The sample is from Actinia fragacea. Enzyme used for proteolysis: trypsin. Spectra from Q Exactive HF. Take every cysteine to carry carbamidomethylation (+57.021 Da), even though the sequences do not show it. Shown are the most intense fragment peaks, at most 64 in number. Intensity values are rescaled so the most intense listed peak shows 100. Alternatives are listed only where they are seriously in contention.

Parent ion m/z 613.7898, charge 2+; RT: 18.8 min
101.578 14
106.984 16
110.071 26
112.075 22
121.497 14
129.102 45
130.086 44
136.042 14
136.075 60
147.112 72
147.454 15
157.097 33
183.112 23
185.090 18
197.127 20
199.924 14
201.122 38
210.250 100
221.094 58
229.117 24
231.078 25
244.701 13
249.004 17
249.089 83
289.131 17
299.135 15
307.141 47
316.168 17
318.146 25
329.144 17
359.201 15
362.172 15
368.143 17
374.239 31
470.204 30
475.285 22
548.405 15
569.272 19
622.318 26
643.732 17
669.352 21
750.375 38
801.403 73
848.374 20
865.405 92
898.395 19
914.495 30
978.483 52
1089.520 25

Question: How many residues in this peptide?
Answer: Peptide length = 10 residues.

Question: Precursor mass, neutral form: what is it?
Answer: From (m/z − 1.00728) × 2 we get 1225.565 Da.

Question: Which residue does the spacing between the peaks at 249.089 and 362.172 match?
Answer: The separation is 113.083, consistent with leucine or isoleucine (L/I) at residue mass 113.084.

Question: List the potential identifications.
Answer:
* M(ox)TLDQM(ox)TNIK (99%)

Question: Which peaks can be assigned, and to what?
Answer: 129.102 y1-H2O, 130.086 y1-NH3, 147.112 y1, 185.090 b2-CH4SO, 221.094 a2, 231.078 b2-H2O, 249.089 b2, 362.172 b3, 374.239 y3, 475.285 y4, 622.318 y5, 750.375 y6, 801.403 y7-CH4SO, 848.374 y7-NH3, 865.405 y7, 914.495 y8-CH4SO, 978.483 y8